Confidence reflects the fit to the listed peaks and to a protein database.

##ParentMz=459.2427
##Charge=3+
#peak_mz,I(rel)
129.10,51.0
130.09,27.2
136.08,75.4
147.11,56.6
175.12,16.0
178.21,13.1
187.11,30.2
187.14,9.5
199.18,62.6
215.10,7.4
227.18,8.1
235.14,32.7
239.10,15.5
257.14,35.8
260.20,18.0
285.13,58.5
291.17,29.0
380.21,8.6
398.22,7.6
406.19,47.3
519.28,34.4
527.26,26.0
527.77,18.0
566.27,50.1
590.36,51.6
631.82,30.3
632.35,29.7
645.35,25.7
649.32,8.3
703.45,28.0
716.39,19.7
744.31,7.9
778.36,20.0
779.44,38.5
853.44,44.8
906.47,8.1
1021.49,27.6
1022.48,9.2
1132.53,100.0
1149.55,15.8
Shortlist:
1. IIQDKEEEMLK (99%)
Elemental formula: C59H102N14O21S | Calculated monoisotopic mass: 1374.7065 Da | Cleavages seen: 8 of 10 | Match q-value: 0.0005 | Protein match: Adenylyltransferase and sulfurtransferase MOCS3 isoform X1 (LOC113508935, A0A7E5X5B7) | Precursor neutral mass: 1374.706 Da | Order taken from the database: E7-M9
What each peak is:
129.10 → y1-H2O
130.09 → y1-NH3
147.11 → y1
199.18 → a2
227.18 → b2
260.20 → y2
291.17 → b5-NH3^2+
566.27 → y9-H2O^2+
631.82 → y10^2+
649.32 → y5
778.36 → y6
906.47 → y7
1021.49 → y8
1132.53 → y9-NH3
1149.55 → y9

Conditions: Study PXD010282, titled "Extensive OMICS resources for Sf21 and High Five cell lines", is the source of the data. Species in the dataset: Spodoptera frugiperda and Trichoplusia ni. Sample details: strain: High Five; material: cells; extract: tryptic peptides, high pH reversed-phase prefractionated; method: MaxQuant Andromeda peak list, HCD FTMS. Digested with trypsin. Multiply charged fragments may be listed at their singly charged m/z, since the data were charge-deconvoluted.